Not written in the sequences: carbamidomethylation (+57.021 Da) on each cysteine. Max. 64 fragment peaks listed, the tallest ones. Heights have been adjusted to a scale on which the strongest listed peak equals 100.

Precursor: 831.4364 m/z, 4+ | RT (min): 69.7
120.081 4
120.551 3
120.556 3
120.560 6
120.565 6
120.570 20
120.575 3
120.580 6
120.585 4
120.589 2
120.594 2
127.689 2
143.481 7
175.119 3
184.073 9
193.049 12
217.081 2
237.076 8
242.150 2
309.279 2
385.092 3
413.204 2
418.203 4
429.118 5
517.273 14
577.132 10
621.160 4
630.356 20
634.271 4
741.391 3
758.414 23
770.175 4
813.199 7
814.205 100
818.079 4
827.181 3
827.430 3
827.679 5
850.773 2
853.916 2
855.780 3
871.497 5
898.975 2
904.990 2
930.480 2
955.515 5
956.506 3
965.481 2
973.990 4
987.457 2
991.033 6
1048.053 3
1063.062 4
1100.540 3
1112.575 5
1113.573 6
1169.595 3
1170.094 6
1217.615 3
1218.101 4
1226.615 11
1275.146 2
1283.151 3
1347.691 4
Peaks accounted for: 120.081 imm(F), 175.119 y1, 418.203 y3, 517.273 y4, 630.356 y5, 741.391 y6-17, 758.414 y6, 818.079 b22^3+, 827.181 parent-17^4+, 827.430 parent-17^4+ 13C, 827.679 parent-17^4+ 13C2, 855.780 b23^3+, 871.497 y7, 898.975 b16^2+, 955.515 b17^2+, 987.457 b9, 991.033 b18^2+, 1048.053 b19^2+, 1100.540 b10, 1112.575 b20^2+, 1169.595 b21^2+, 1170.094 b21^2+ 13C, 1217.615 b22-18^2+, 1218.101 b22-17^2+, 1226.615 b22^2+, 1283.151 b23^2+
What it could be:
1. (+26.02)-M(+15.99)GETVRPSSIVSFLLHIANENNLQIVQDR [0.55]
Observed mass: 3321.716 Da

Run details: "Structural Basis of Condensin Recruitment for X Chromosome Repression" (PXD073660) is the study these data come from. Biological source: Caenorhabditis elegans. Proteins were digested with trypsin. Which instrument? Orbitrap Ascend.